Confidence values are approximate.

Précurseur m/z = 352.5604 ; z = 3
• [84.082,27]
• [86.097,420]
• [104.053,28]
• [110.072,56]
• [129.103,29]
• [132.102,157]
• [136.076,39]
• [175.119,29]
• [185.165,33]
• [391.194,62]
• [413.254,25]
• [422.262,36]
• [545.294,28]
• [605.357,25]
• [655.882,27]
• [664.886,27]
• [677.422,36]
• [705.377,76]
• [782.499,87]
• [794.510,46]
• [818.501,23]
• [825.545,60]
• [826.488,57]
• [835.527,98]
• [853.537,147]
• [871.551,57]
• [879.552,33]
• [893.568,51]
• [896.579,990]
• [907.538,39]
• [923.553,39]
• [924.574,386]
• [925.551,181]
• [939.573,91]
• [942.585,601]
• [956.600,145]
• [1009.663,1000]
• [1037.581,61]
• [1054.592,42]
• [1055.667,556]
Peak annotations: y1 at 132.102 | y7^2 at 422.262 | y8 at 956.600 | b6 at 782.499 | b7 at 853.537 | b8 at 924.574 | y7-NH3 at 826.488 | y7-H2O^2 at 413.254 | y8-NH3 at 939.573 | b7-H2O at 835.527 | a2 at 185.165 | a7 at 825.545 | a8 at 896.579 | prec at 1055.667 | imm K-NH3 at 84.082 | imm L/I at 86.097
Peptide candidates:
- VIRERKAAL (99%)
Elemental formula: C46H86N16O12; Theoretical neutral mass: 1054.6611 Da; Precursor error: -1.6 ppm; Taxon: Homo sapiens; Order not fixed by the main ion series: R3-K6

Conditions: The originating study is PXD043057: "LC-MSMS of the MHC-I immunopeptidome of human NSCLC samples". Organism of origin: Homo sapiens. Sample conditions: material: lung tumor tissue; clinical group: non-small cell lung carcinoma; extract: MHC class I immunoprecipitation (W6/32), eluted peptides. Which protease was used? None; the peptides were measured undigested. Note that the instrument was orbitrap.